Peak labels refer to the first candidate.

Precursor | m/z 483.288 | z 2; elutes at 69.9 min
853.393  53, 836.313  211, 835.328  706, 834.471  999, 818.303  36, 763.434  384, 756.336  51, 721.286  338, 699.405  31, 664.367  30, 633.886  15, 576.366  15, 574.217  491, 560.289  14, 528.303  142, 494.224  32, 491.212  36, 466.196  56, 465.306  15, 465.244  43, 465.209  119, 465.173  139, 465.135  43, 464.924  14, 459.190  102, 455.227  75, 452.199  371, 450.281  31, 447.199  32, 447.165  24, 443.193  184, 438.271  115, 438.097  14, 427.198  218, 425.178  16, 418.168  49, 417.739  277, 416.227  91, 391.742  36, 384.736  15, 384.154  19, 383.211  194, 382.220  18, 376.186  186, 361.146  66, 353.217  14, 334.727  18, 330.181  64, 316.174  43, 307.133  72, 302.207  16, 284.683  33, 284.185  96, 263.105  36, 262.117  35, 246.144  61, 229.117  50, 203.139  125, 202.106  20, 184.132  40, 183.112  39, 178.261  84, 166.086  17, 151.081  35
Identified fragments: 203.139: y2; 302.207: y3; 528.303: y5; 438.271: b4; 664.367: b6; 763.434: b7; 834.471: b8
Potential peptides:
1. LPVQPEVAL - 0.99
Modified residues: none | Formula: C45H76N10O13 | Share of listed intensity explained: 26% | Backbone bonds with an ion: 4 of 8 | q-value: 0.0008 | From protein: Serine/arginine repetitive matrix protein 2 (SRRM2, Q9UQ35) | Position in protein: 2568-2576 | Taxon: Homo sapiens | Neutral mass: 964.561 Da

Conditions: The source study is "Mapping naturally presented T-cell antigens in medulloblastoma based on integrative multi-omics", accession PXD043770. Organism: Homo sapiens. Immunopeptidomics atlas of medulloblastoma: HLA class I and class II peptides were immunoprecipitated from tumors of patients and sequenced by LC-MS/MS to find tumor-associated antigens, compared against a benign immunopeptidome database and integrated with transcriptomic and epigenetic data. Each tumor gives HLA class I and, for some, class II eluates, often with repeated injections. Experimental condition: material: brain tumor tissue; clinical group: medulloblastoma; extract: HLA class I immunoprecipitation (W6/32). These peptides were analyzed without prior protease digestion. Acquisition details: instrument Orbitrap Fusion Lumos, fragmentation CID.